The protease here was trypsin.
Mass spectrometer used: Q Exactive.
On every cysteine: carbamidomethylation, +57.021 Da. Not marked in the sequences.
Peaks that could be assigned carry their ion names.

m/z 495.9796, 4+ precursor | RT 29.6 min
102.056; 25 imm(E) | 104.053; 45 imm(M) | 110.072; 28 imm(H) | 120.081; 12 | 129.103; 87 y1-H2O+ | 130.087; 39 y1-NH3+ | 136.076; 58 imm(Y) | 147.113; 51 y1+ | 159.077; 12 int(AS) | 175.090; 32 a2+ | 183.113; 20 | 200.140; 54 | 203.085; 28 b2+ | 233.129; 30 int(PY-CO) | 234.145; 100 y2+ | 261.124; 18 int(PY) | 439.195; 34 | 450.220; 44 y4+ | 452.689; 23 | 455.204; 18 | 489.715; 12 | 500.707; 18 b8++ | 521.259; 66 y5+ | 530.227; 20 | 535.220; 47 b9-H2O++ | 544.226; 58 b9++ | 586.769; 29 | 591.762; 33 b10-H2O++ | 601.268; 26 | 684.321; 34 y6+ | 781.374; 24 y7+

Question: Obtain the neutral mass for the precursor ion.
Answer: That works out to 1979.889 Da: (m/z − 1.00728) × 4.

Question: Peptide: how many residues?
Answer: 17 amino acid residues.

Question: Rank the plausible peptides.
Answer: MATQHRDCSLPYASESK
How sure: 99%

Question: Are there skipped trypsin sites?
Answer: Yes; the enzyme missed 1, after R6.

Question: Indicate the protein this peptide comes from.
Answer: Fibulin-1 (FBLN1, A0A3Q2GXX5), residues 42 to 58.